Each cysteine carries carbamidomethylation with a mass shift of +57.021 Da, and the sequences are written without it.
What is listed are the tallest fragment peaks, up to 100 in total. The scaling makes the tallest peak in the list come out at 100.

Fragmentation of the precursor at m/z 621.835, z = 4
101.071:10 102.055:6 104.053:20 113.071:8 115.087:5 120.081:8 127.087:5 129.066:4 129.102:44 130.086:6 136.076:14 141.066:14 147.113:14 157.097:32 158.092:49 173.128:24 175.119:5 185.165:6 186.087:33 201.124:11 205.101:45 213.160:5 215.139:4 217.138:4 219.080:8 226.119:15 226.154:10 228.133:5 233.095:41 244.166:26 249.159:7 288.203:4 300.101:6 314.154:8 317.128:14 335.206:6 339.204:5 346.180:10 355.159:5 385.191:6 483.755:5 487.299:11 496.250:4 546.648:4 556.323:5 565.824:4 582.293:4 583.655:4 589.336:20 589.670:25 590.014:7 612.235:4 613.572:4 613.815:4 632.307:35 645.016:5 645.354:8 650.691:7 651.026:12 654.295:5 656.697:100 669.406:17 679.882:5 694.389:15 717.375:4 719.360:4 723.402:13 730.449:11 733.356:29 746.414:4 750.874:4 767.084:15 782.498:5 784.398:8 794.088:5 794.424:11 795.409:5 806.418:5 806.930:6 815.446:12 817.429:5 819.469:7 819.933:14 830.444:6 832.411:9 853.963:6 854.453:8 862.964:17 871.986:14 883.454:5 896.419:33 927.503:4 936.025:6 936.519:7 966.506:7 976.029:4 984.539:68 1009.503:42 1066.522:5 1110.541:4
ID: NAMSLPQLNEKEAAEKGTSKLPK (0.99)
Chemical formula: C106H182N30O36S; Monoisotopic mass: 2483.3054 Da; Explained intensity: 42%; Bond coverage: 11 of 22; Organism: Homo sapiens; Observed mass: 2483.311 Da; Order not shown by the fragments: N1-A2, N9-K11, E12-K16, G17-L21
What each peak is: y1 at 147.113; y2 at 244.166; y7 at 730.449; y15++ at 815.446; y16++ at 871.986; y17++ at 936.025; y18++ at 984.539; y18+++ at 656.697; y19+++ at 694.389; y20+++ at 723.402; y21+++ at 767.084; b2 at 186.087; b3 at 317.128; b11++ at 613.815; y1-H2O at 129.102; y1-NH3 at 130.086; y2-H2O at 226.154; y11-H2O++ at 556.323; y15-NH3++ at 806.930; y17-NH3++ at 927.503; y18-NH3++ at 976.029; b3-NH3 at 300.101; a2 at 158.092; internal-LPQ at 339.204; internal-PQLNE at 582.293; imm(Q) at 101.071; imm(E) at 102.055; imm(M) at 104.053; y17++ isotope at 936.519

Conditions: Species of origin: Homo sapiens. The experiment used HCD for fragmentation.